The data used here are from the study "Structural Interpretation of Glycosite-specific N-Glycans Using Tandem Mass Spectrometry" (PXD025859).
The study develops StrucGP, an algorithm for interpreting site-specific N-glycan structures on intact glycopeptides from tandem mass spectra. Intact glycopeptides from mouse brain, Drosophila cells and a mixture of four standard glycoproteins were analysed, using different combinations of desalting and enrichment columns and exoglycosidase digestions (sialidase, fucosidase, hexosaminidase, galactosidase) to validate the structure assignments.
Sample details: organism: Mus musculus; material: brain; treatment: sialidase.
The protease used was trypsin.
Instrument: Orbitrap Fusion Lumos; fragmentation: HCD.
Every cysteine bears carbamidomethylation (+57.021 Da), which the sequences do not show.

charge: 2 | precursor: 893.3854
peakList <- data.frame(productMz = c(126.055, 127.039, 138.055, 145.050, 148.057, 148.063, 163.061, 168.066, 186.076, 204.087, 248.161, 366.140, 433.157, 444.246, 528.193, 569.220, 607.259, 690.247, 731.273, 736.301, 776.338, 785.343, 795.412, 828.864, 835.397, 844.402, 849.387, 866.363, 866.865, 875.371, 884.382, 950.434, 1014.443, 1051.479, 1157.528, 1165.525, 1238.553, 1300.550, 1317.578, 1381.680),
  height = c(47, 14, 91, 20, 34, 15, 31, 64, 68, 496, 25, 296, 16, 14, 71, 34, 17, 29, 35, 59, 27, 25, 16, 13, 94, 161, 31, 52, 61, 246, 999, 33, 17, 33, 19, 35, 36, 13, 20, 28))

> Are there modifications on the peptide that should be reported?
The answer is no.

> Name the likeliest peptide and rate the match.
ESSESTNTTIEDEDTK
Conf.: 99%

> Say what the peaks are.
884.382: p-H2O++, 736.301: y6, 1165.525: y10, 950.434: y8, 1051.479: y9, 849.387: y7, 776.338: y14-H2O++, 248.161: y2, 785.343: y14++, 607.259: y5, 433.157: b4, 828.864: y15++

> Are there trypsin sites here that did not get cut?
No missed sites.